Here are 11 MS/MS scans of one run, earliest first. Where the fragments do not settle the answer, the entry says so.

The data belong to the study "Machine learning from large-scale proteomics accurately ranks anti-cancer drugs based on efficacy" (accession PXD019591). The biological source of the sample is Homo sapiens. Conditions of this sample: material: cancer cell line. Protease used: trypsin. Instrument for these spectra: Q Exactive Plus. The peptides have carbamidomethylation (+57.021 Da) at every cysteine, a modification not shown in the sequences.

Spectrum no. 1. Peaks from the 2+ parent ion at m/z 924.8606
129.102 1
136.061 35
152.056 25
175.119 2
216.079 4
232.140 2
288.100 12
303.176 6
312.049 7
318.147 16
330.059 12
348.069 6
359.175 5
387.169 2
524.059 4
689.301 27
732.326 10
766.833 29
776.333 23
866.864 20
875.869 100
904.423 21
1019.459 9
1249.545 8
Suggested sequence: SMS[Phospho]VDETDKSPCEAGR (0.95)
Mods: phosphorylation on S3
Monoisotopic mass: 1847.7067 Da
From protein: Cordon-bleu protein-like 1 (COBLL1, Q53SF7)
What each peak is:
m/z 175.119: y1
m/z 232.140: y2
m/z 288.100: b3-H3PO4
m/z 303.176: y3
m/z 387.169: b4-H3PO4
m/z 689.301: y6
m/z 732.326: y13^2+
m/z 766.833: y14-H3PO4^2+
m/z 776.333: y7
m/z 875.869: precursor-H3PO4^2+
m/z 904.423: y8
m/z 1019.459: y9
m/z 1249.545: y11

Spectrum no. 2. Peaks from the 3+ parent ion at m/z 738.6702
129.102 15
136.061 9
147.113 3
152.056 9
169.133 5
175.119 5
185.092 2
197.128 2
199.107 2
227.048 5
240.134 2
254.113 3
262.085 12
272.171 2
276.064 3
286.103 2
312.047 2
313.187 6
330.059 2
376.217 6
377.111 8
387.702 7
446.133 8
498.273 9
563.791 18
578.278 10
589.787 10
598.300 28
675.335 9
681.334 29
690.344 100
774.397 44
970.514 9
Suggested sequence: TCDSITPSKSS[Phospho]PVPVSDTQK (0.60); alternatively TCDSIT[Phospho]PSKSSPVPVSDTQK (0.10); alternatively TCDSITPSKS[Phospho]SPVPVSDTQK (0.10); alternatively TCDS[Phospho]ITPSKSSPVPVSDTQK (0.05)
From protein: Nucleolar protein 8 (NOL8, Q76FK4)
What each peak is, taking the likeliest candidate:
m/z 129.102: y1-H2O
m/z 147.113: y1
m/z 262.085: b2
m/z 313.187: int PSK
m/z 376.217: y3
m/z 377.111: b3
m/z 387.702: y7^2+
m/z 446.133: b4-H2O
m/z 563.791: y11-H3PO4^2+
m/z 578.278: y5
m/z 774.397: y7
m/z 970.514: y9

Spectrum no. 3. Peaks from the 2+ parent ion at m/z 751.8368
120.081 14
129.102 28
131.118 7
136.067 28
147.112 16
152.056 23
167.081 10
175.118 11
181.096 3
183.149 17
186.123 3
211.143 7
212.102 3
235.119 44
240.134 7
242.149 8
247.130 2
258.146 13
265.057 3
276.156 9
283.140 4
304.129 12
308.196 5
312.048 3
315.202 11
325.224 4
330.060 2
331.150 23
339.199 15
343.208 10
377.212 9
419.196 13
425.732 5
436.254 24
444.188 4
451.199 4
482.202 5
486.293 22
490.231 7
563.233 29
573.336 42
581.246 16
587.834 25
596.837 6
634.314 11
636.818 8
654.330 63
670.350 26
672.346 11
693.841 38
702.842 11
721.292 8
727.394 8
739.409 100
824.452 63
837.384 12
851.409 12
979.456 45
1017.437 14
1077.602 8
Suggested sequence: HPNYS[Phospho]PPGSPIEK (0.99)
Mods: phosphorylation on S5
Monoisotopic mass: 1501.6603 Da
From protein: Zinc finger transcription factor Trps1 (TRPS1, Q9UHF7)
What each peak is:
m/z 129.102: y1-H2O
m/z 147.112: y1
m/z 235.119: b2
m/z 258.146: y2-H2O
m/z 276.156: y2
m/z 331.150: b3-H2O
m/z 486.293: y4
m/z 581.246: b5-H3PO4
m/z 634.314: y12-H3PO4^2+
m/z 702.842: precursor-H3PO4^2+
m/z 727.394: y7
m/z 824.452: y8

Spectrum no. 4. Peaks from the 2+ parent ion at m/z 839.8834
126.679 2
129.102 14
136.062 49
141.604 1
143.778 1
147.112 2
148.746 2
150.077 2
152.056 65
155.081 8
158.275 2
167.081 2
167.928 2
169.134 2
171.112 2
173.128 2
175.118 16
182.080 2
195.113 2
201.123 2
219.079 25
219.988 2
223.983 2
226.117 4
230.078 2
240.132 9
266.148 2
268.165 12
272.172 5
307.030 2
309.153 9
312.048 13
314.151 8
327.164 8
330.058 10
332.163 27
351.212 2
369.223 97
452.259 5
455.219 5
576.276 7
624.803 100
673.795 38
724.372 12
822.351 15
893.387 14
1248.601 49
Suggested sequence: LSMPTQQASGQT[Phospho]PPR (0.98)
Mods: phosphorylation on T12
Monoisotopic mass: 1677.7546 Da
From protein: ETS-related transcription factor Elf-2 (ELF2, Q15723)
What each peak is:
m/z 173.128: a2
m/z 175.118: y1
m/z 201.123: b2
m/z 272.172: y2
m/z 309.153: int PTQ-H2O
m/z 314.151: b3-H2O
m/z 327.164: int PTQ
m/z 332.163: b3
m/z 351.212: y3-H2O
m/z 369.223: y3
m/z 452.259: y4-H3PO4
m/z 724.372: y7-H3PO4
m/z 822.351: y7
m/z 893.387: y8

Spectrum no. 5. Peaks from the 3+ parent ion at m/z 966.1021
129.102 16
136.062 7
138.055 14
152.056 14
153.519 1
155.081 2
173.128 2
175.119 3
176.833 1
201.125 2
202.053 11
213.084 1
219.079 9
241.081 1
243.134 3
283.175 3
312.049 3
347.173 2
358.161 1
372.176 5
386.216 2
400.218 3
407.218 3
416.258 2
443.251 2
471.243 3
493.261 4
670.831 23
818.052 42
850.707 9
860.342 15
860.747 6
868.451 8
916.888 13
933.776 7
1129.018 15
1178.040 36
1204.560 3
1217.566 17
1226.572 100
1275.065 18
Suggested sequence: AM[Oxidation]KPPGGESSNLFGS[Phospho]PEEATPSSRPNR (0.65); alternatively AM[Oxidation]KPPGGES[Phospho]SNLFGSPEEATPSSRPNR (0.10); alternatively AM[Oxidation]KPPGGESS[Phospho]NLFGSPEEATPSSRPNR (0.10)
From protein: Jupiter microtubule associated homolog 2 (JPT2, Q9H910)
What each peak is, taking the likeliest candidate:
m/z 155.081: b2-CH4SO
m/z 175.119: y1
m/z 219.079: b2
m/z 283.175: b3-CH4SO
m/z 347.173: b3
m/z 386.216: y3
m/z 407.218: y7^2+
m/z 493.261: y9^2+
m/z 670.831: y12^2+
m/z 850.707: y24^3+
m/z 1129.018: b23-H3PO4^2+
m/z 1178.040: y23-H3PO4^2+
m/z 1226.572: y11-NH3

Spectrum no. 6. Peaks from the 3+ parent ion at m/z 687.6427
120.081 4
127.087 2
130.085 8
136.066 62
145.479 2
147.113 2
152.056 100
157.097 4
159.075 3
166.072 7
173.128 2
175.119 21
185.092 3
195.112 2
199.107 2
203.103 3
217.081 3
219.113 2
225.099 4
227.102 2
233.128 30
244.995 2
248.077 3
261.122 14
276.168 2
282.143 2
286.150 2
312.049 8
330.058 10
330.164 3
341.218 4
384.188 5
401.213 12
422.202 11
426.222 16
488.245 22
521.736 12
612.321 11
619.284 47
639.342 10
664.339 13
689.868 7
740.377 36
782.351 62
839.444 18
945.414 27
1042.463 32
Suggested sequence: TTAAHSLVGT[Phospho]PYYMSPER (0.45); alternatively TTAAHS[Phospho]LVGTPYYMSPER (0.40)
What each peak is, taking the likeliest candidate:
m/z 175.119: y1
m/z 185.092: b2-H2O
m/z 203.103: b2
m/z 286.150: y2-H2O
m/z 384.188: y3-NH3
m/z 401.213: y3
m/z 488.245: y4
m/z 521.736: y8^2+
m/z 619.284: y5
m/z 664.339: b7-H2O
m/z 782.351: y6
m/z 945.414: y7
m/z 1042.463: y8

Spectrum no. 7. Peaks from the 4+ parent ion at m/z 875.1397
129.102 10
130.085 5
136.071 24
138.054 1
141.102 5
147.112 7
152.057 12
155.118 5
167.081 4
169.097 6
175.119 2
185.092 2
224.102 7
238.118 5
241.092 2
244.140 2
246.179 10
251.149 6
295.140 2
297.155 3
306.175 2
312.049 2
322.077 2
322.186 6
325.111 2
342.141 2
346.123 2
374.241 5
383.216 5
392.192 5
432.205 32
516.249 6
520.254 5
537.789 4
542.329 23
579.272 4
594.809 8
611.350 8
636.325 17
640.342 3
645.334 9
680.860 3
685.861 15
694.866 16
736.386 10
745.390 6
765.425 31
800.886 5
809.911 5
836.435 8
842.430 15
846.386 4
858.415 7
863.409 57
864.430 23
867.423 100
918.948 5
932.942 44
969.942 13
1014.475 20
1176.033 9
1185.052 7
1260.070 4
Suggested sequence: SRPEAVSHPLNTVTEDMYTNGS[Phospho]PAPGS[Phospho]PAQVK (0.95)
Mods: phosphorylation on S22 and phosphorylation on S27
Monoisotopic mass: 3496.5371 Da
From protein: 55 kDa erythrocyte membrane protein (MPP1, Q00013)
What each peak is:
m/z 129.102: y1-H2O
m/z 130.085: y1-NH3
m/z 141.102: int PA-CO
m/z 147.112: y1
m/z 169.097: int PA
m/z 244.140: b2
m/z 246.179: y2
m/z 297.155: int PAQ
m/z 306.175: y6-H3PO4^2+
m/z 322.077: int GS[Phospho]P
m/z 346.123: int TED
m/z 374.241: y3
m/z 383.216: y8-H3PO4^2+
m/z 432.205: y8^2+
m/z 516.249: y10^2+
m/z 537.789: b10^2+
m/z 542.329: y5
m/z 579.272: y12-H3PO4^2+
m/z 594.809: b11^2+
m/z 611.350: y6-H3PO4
m/z 636.325: b12-H2O^2+
m/z 640.342: b6
m/z 645.334: b12^2+
m/z 685.861: b13-H2O^2+
m/z 694.866: b13^2+
m/z 736.386: b14-H2O^2+
m/z 745.390: b14^2+
m/z 765.425: y8-H3PO4
m/z 809.911: b15^2+
m/z 836.435: a8
m/z 858.415: b16-H2O^2+
m/z 863.409: y8
m/z 864.430: b8
m/z 867.423: b16^2+
m/z 932.942: b17^2+
m/z 1014.475: b18^2+
m/z 1185.052: b22-H3PO4^2+

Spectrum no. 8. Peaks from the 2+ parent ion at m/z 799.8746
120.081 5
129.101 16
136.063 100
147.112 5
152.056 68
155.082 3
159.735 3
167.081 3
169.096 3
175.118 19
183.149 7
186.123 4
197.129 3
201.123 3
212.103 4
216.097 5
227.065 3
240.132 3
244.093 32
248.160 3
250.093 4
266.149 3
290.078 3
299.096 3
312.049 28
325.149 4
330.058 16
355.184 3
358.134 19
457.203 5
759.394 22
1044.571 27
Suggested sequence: NENVATLSVSS[Phospho]LER (0.30); alternatively NENVATLS[Phospho]VSSLER (0.30); alternatively NENVATLSVS[Phospho]SLER (0.30)
From protein: Adhesion G protein-coupled receptor B1 (ADGRB1, O14514)
What each peak is, taking the likeliest candidate:
m/z 175.118: y1
m/z 216.097: a2
m/z 227.065: b2-NH3
m/z 244.093: b2
m/z 358.134: b3
m/z 457.203: b4
m/z 759.394: y7-H3PO4
m/z 1044.571: y10-H3PO4

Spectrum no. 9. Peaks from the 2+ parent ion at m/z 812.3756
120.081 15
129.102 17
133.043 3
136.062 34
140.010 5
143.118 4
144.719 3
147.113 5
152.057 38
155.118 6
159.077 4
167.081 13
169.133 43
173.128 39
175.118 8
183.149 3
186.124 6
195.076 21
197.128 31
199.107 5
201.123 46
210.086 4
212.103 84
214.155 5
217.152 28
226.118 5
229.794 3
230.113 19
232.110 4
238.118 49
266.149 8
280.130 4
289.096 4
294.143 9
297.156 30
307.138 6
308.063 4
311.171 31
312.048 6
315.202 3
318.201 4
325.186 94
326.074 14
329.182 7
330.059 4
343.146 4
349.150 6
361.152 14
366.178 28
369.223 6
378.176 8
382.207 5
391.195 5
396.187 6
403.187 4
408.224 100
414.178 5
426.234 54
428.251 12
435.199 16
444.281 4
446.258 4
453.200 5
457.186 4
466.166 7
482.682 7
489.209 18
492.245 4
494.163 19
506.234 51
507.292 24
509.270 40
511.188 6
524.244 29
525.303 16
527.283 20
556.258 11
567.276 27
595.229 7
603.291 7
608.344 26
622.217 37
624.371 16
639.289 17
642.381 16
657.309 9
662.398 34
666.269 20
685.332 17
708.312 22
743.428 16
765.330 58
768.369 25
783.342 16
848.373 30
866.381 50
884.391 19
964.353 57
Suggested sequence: ASS[Phospho]PAQCVTPVQTVV (0.95)
Mods: phosphorylation on S3
Monoisotopic mass: 1622.7375 Da
From protein: Phosphatidylinositol-3,5-bisphosphate 3-phosphatase MTMR2 (MTMR2, Q13614)
What each peak is:
m/z 133.043: C(cam) immonium
m/z 159.077: b2
m/z 217.152: y2
m/z 308.063: b3-H2O
m/z 318.201: y3
m/z 326.074: b3
m/z 396.187: b5-H3PO4
m/z 428.251: y4-H2O
m/z 446.258: y4
m/z 466.166: a5
m/z 494.163: b5
m/z 524.244: b6-H3PO4
m/z 622.217: b6
m/z 624.371: y6-H2O
m/z 642.381: y6
m/z 743.428: y7
m/z 783.342: b8-H3PO4
m/z 884.391: b9-H3PO4
m/z 964.353: b9-H2O

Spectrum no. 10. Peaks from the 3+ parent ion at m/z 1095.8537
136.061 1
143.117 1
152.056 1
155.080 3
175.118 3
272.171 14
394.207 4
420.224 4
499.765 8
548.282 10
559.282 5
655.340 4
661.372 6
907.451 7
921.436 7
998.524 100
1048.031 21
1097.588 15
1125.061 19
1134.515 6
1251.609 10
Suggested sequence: QSS[Phospho]PSTNAALPGPPAQLMDSSAVPGTALGTEPR (0.35); alternatively QS[Phospho]SPSTNAALPGPPAQLMDSSAVPGTALGTEPR (0.10); alternatively QSSPS[Phospho]TNAALPGPPAQLMDSSAVPGTALGTEPR (0.10)
What each peak is, taking the likeliest candidate:
m/z 155.080: int PG
m/z 175.118: y1
m/z 272.171: y2
m/z 394.207: int PPAQ
m/z 420.224: int PGPPA
m/z 499.765: y10^2+
m/z 548.282: int PGPPAQ
m/z 559.282: y5
m/z 655.340: y6-NH3
m/z 998.524: y10
m/z 1048.031: y21^2+
m/z 1097.588: y11
m/z 1125.061: y23^2+

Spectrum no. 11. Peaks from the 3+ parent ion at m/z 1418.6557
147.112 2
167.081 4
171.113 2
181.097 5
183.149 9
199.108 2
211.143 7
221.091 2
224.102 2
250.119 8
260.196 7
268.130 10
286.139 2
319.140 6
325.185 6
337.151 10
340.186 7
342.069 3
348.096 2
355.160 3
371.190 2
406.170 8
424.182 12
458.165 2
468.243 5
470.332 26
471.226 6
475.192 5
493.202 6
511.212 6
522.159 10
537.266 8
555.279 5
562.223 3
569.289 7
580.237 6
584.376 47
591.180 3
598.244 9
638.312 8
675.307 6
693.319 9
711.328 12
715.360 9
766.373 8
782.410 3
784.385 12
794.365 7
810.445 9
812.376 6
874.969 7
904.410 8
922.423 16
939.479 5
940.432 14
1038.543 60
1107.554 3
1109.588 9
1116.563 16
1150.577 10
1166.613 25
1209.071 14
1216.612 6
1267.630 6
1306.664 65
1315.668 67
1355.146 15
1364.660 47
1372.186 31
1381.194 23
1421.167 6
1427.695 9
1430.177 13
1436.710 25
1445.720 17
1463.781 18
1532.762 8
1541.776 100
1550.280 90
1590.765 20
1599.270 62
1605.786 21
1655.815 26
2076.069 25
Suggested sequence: SSS[Phospho]PTSSLTQPIEMPTLSSS[Phospho]PTEERPTVGPGQQDNPLLK (0.40); alternatively S[Phospho]SSPTSSLTQPIEMPTLSSS[Phospho]PTEERPTVGPGQQDNPLLK (0.15); alternatively SS[Phospho]SPTSSLTQPIEMPTLSSS[Phospho]PTEERPTVGPGQQDNPLLK (0.10); alternatively SSS[Phospho]PTSSLTQPIEMPTLSS[Phospho]SPTEERPTVGPGQQDNPLLK (0.05)
What each peak is, taking the likeliest candidate:
m/z 147.112: y1
m/z 260.196: y2
m/z 268.130: int PTS-H2O
m/z 286.139: int PTS
m/z 325.185: int NPL
m/z 340.186: int PIE
m/z 342.069: b3
m/z 468.243: int QPIE
m/z 470.332: y4
m/z 471.226: int PIEM
m/z 522.159: b5-H2O
m/z 584.376: y5
m/z 810.445: y15^2+
m/z 874.969: y16^2+
m/z 939.479: y17^2+
m/z 1038.543: y19^2+
m/z 1109.588: y10
m/z 1116.563: y21-H3PO4^2+
m/z 1166.613: y11
m/z 1209.071: y22^2+
m/z 1216.612: y23-H3PO4^2+
m/z 1315.668: y25-H3PO4^2+
m/z 1364.660: y25^2+
m/z 1381.194: y26-H3PO4^2+
m/z 1421.167: y26-H2O^2+
m/z 1430.177: y26^2+
m/z 1445.720: y27-H3PO4^2+
m/z 1463.781: y14
m/z 1590.765: y29-H2O^2+
m/z 2076.069: y19